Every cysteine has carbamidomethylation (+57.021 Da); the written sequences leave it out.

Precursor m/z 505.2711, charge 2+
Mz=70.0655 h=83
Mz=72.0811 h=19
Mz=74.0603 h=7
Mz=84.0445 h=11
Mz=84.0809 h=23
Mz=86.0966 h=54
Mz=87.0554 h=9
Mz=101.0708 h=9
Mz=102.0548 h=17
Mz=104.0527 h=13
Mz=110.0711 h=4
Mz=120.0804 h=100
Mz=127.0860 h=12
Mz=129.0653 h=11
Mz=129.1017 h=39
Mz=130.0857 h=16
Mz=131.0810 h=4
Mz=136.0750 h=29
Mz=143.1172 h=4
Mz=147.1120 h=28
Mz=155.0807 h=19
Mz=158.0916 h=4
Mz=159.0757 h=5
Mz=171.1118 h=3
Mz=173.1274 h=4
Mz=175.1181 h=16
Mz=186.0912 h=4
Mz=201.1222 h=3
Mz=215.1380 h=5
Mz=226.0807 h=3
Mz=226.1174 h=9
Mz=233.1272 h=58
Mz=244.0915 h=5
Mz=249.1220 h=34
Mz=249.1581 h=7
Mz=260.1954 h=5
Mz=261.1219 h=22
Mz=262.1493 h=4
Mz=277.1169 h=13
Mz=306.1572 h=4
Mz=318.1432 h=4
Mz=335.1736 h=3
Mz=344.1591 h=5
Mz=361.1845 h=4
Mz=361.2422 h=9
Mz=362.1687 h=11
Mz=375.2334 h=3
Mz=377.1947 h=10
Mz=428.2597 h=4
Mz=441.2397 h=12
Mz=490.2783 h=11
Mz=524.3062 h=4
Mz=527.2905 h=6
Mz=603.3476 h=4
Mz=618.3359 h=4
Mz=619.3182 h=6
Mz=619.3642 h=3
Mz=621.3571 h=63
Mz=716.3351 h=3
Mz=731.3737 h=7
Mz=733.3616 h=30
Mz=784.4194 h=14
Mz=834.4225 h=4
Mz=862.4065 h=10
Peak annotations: 70.07 is P immonium | 74.06 is T immonium | 84.08 is K-NH3 immonium | 86.10 is L/I immonium | 101.07 is a2 | 129.07 is b2 | 129.10 is y1-H2O | 130.09 is y1-NH3 | 136.08 is Y immonium | 147.11 is y1 | 226.12 is b3 | 260.20 is y2 | 318.14 is int(GPY) | 344.16 is int(PYT-H2O) | 361.24 is y3 | 362.17 is int(PYT) | 441.24 is y7^2 | 524.31 is y4 | 603.35 is y5-H2O | 621.36 is y5 | 784.42 is y6
Proposed peptide: AGPYPYTLK - 99%
Mods: none
Calculated monoisotopic mass: 1008.5280 Da
Bond coverage: 7 of 8
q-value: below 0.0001
Protein match: Heterogeneous nuclear ribonucleoprotein L (HNRNPL, A0A671URG9)
Location: 534-542
Neutral mass: 1008.528 Da
Likely also present: FENELAMR (2+, m/z 505.24): 175.12 is y1 | 277.12 is b2 | 306.16 is y2 | 377.19 is y3 | 490.28 is y4 | 619.32 is y5 | 733.36 is y6 | 862.41 is y7

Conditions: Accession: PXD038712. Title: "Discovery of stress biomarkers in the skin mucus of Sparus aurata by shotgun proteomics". The sample was obtained from Sparus aurata. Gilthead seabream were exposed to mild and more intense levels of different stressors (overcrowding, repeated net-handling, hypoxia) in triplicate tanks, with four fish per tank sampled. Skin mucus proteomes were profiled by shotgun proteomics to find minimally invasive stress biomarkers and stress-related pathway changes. Sample conditions: material: skin mucus; treatment: hypoxia. Digestion of the proteins employed trypsin. Recorded on Q Exactive.